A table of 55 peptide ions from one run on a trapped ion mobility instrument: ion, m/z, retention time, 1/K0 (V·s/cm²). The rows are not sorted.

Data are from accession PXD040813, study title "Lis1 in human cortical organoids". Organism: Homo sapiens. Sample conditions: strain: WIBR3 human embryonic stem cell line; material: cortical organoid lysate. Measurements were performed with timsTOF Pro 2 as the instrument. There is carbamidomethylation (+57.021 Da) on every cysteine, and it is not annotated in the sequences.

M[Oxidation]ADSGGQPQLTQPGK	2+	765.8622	16.5	0.938
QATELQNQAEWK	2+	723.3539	27.2	0.954
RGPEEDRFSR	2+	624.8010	12.0	0.890
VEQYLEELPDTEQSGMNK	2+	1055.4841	50.6	1.148
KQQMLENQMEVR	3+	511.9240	22.2	0.789
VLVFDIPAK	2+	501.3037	55.7	0.829
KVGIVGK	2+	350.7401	4.4	0.685
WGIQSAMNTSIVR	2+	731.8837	56.0	0.945
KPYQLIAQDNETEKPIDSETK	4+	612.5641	31.7	0.850
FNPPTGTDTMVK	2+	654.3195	34.8	0.912
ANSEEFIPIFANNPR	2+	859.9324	62.2	1.017
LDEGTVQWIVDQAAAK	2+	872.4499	69.5	1.034
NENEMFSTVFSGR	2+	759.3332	55.9	0.980
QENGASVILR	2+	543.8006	24.9	0.856
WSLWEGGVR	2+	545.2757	55.4	0.814
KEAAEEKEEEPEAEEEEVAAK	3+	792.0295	19.1	0.894
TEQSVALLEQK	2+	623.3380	31.3	0.902
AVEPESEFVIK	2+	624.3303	60.2	0.911
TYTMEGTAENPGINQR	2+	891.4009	30.8	1.044
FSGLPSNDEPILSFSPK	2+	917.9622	66.7	1.081
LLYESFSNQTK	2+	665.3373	39.0	0.925
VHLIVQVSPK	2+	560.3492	32.6	0.905
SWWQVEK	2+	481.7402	41.2	0.787
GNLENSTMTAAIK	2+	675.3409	32.9	0.923
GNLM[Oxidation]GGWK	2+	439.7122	15.8	0.754
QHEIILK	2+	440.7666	11.8	0.793
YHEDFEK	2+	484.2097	8.2	0.803
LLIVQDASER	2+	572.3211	35.7	0.844
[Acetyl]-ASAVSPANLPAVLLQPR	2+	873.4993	85.6	1.040
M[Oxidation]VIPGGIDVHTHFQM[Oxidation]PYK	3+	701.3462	48.0	0.889
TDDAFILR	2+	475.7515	41.0	0.791
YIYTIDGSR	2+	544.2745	32.3	0.827
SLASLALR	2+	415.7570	39.1	0.750
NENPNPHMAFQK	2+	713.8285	17.4	0.926
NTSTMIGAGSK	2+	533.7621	10.9	0.819
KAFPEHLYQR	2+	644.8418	19.7	0.916
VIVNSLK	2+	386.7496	18.3	0.725
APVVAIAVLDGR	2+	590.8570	57.1	0.894
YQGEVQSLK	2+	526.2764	15.2	0.835
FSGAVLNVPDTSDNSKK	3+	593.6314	36.2	0.772
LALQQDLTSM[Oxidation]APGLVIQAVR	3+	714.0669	71.4	0.942
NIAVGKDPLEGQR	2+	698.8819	27.5	0.944
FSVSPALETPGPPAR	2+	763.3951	49.6	0.971
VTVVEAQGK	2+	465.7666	10.7	0.755
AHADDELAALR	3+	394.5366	26.0	0.714
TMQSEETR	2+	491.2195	2.5	0.778
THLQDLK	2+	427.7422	7.8	0.777
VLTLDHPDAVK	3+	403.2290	27.4	0.726
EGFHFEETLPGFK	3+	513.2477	59.4	0.796
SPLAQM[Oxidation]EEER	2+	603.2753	11.3	0.890
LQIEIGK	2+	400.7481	33.1	0.737
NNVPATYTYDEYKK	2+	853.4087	24.5	1.013
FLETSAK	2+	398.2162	12.3	0.732
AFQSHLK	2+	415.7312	6.0	0.755
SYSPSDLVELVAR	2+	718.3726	68.8	0.956